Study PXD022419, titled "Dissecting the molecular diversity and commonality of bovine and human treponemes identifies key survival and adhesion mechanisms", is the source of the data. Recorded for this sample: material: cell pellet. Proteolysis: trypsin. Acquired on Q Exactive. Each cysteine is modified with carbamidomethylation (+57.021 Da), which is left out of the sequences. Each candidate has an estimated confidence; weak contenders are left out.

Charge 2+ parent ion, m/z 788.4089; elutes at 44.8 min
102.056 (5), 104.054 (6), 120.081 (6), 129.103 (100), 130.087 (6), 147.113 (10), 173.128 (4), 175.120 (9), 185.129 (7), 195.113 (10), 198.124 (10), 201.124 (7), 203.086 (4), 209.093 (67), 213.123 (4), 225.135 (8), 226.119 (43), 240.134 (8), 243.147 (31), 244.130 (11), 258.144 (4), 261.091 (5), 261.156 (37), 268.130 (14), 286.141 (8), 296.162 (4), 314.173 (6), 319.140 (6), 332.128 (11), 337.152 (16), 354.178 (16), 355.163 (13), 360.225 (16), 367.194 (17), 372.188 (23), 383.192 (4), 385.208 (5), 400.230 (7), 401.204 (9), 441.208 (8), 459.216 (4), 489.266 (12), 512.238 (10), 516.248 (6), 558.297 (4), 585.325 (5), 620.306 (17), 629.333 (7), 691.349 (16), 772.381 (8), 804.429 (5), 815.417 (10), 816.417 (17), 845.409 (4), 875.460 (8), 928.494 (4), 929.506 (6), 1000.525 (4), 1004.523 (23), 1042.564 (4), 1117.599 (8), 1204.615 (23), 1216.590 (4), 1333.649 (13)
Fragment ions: y1 +K (147.113), y10 (1204.615), y11 +E (1333.649), b2 +KN (243.147), b3 +E (372.188), b5 +KE (629.333), y1-H2O (129.103), y1-NH3 (130.087), b2-H2O (225.135), b2-NH3 (226.119), b3-H2O (354.178), b3-NH3 (355.163), imm(E) (102.056)
Match: KNEKEYPDTNPLK
Certainty: 85%
Next best: none of these (confidence 15%)
Chemical formula: C69H110N18O24 | Calculated mass: 1574.7940 Da | Share of listed intensity explained: 37%